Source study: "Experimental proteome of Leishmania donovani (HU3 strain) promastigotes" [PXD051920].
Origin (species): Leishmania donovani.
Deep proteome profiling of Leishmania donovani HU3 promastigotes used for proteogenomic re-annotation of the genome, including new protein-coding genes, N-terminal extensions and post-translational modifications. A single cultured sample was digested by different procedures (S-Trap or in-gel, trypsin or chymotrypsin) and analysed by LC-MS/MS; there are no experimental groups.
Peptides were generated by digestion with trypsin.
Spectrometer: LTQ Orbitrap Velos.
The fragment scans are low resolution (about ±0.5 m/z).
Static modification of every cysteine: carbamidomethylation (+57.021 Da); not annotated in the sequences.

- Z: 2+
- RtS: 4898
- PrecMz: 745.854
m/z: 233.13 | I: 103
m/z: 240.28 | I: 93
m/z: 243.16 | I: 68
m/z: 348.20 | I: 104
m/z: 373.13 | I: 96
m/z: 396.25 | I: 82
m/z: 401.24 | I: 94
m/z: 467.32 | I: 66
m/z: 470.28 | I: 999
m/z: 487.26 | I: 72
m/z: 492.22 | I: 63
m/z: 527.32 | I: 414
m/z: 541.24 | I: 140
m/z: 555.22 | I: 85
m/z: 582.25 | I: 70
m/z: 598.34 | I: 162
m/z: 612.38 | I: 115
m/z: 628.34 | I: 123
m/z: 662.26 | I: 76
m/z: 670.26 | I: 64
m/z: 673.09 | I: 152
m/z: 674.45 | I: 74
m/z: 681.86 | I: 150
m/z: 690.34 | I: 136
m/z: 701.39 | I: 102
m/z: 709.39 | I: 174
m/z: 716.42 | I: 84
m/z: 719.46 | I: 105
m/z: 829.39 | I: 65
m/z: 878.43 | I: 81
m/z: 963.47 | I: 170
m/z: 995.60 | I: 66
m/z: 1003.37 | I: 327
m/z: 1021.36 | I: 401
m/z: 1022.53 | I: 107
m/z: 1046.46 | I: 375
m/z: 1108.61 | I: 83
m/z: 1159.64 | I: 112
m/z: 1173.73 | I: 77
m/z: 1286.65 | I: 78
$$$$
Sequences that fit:
  TMVLGCCAQPPTR | 99%
Modified residues: only the fixed ones; Formula: C60H103N19O19S3; Monoisotopic mass: 1489.6840 Da; Observed mass: 1489.693 Da; Order not fixed by the main ion series: T1-M2, G5-C6, C7-A8, P11-R13
Peak identities:
- b2, 233.13
- y3, 373.13
- y4, 470.28
- y5, 598.34
- b6, 662.26
- y7, 829.39
- b9-H2O, 1003.37
- b9, 1021.36
- b9 13C, 1022.53
- y9, 1046.46
- y10, 1159.64